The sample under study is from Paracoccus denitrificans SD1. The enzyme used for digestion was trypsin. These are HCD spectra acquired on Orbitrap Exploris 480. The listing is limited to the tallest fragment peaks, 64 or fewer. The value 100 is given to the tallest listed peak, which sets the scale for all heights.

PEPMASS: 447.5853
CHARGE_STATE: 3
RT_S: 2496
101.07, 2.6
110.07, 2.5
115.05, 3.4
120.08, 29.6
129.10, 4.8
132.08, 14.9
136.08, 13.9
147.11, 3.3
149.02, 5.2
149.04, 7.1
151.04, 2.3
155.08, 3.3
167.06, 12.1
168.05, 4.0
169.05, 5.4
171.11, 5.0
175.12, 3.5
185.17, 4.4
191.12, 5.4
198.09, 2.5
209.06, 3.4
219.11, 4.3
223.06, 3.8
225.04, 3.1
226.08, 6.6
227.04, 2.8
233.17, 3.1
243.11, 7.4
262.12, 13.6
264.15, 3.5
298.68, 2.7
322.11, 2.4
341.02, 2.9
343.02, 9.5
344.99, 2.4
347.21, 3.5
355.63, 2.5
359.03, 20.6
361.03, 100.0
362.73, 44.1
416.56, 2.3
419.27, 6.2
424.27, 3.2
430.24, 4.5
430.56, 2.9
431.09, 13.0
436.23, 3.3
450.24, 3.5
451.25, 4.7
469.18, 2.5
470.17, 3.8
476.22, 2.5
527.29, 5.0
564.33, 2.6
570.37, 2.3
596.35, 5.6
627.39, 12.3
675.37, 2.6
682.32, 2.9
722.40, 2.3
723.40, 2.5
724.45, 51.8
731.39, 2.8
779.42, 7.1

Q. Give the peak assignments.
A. 101.07 -> imm Q; 120.08 -> imm F; 129.10 -> y1-H2O; 147.11 -> y1; 226.08 -> b2-NH3; 243.11 -> b2; 262.12 -> GGF internal; 362.73 -> y7(2+); 419.27 -> y8(2+); 424.27 -> PGIR internal; 570.37 -> y5; 627.39 -> y6; 724.45 -> y7

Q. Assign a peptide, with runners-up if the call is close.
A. NQGGFIPGIRPGK - secure, 99%

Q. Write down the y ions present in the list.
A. y1, y5, y6, y7 and y8.

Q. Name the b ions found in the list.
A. b2.

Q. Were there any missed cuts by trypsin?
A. None.